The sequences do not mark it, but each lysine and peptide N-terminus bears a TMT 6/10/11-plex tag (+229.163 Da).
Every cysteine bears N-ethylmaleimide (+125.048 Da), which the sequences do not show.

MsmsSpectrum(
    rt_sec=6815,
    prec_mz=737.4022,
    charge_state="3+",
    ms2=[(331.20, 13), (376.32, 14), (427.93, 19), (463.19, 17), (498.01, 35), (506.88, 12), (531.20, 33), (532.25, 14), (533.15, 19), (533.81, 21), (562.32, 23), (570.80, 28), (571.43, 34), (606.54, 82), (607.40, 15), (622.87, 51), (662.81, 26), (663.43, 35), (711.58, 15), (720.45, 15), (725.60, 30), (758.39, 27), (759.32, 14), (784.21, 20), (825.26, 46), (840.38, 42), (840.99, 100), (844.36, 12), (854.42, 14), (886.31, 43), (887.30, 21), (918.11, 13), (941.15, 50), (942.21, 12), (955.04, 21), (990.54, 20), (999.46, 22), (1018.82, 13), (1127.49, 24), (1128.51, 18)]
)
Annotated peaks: 531.20 -> y4, 758.39 -> y6 +NL, 886.31 -> y7 +Q, 999.46 -> y8 +I, 1127.49 -> y10 +GA, 331.20 -> b1 +T, 725.60 -> b5, 854.42 -> b6 +E, 506.88 -> b8 2+ +AS, 570.80 -> b10 2+ +AG, 606.54 -> b11 2+ +A, 662.81 -> b12 2+ +I, 784.21 -> b14 2+ +QN, 840.38 -> b15 2+ +L, 1018.82 -> b18 2+ +CAG, 532.25 -> y4 iso1, 759.32 -> y6 iso1, 887.30 -> y7 iso1, 1128.51 -> y10 iso1
Sequence: TPAILEASAGAIQNLCAGR
Assignment confidence: very high
PTMs: only the fixed ones; Monoisotopic mass: 2209.1728 Da; Explained intensity: 46%; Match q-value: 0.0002; Precursor neutral mass: 2209.185 Da; Residues whose order the peaks leave open: P2-L5, A7-S8, C16-G18

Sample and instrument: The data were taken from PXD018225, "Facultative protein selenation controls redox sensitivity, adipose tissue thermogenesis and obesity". The sample under study is from Mus musculus. The digestion used trypsin. Run on LTQ Orbitrap Velos, fragmented with CID. Fragments were measured at unit resolution, so match them within 0.5 m/z.